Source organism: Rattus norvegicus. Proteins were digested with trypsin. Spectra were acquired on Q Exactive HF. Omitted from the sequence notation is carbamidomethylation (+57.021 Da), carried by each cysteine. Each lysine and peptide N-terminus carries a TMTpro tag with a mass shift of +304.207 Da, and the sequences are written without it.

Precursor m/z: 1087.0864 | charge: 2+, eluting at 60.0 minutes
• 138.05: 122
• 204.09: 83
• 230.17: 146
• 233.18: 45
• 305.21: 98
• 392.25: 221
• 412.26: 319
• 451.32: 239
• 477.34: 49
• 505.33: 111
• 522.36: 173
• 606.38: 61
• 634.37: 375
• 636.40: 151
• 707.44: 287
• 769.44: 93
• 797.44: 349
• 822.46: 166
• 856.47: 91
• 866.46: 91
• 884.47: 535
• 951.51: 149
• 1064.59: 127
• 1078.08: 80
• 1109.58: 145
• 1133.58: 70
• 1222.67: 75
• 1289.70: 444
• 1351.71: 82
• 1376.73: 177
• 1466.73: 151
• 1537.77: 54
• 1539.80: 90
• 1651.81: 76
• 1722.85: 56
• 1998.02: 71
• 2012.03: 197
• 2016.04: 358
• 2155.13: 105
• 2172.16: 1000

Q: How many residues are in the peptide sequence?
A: Peptide length = 14 residues.

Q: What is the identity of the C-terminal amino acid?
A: It is lysine (K).

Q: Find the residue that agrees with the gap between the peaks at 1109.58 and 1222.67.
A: Subtraction gives 113.09, which matches the residue mass of leucine or isoleucine (L/I) (113.08).

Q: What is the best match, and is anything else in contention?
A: SIEYSPQLEDANAK
P(correct): 99%
Close rivals: none in contention

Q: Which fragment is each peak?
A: 305.21 [tag ion]; 392.25 [b1]; 451.32 [y1]; 477.34 [a2]; 505.33 [b2]; 522.36 [y2]; 606.38 [a3]; 634.37 [b3]; 636.40 [y3]; 707.44 [y4]; 769.44 [a4]; 797.44 [b4]; 822.46 [y5]; 856.47 [a5]; 866.46 [b5-H2O]; 884.47 [b5]; 951.51 [y6]; 1064.59 [y7]; 1078.08 [p-H2O^2]; 1109.58 [b7]; 1222.67 [b8]; 1289.70 [y9]; 1351.71 [b9]; 1376.73 [y10]; 1466.73 [b10]; 1537.77 [b11]; 1539.80 [y11]; 1651.81 [b12]; 1722.85 [b13]

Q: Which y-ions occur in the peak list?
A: y1, y2, y3, y4, y5, y6, y7, y9, y10 and y11.

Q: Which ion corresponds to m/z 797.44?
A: At m/z 797.44: b4, corresponding to the first 4 residues (SIEY), charge 1+.

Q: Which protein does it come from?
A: Heparan sulfate proteoglycan 2 (Hspg2, F1LTJ5), residues 93 to 106.

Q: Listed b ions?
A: b1, b2, b3, b4, b5, b7, b8, b9, b10, b11, b12 and b13.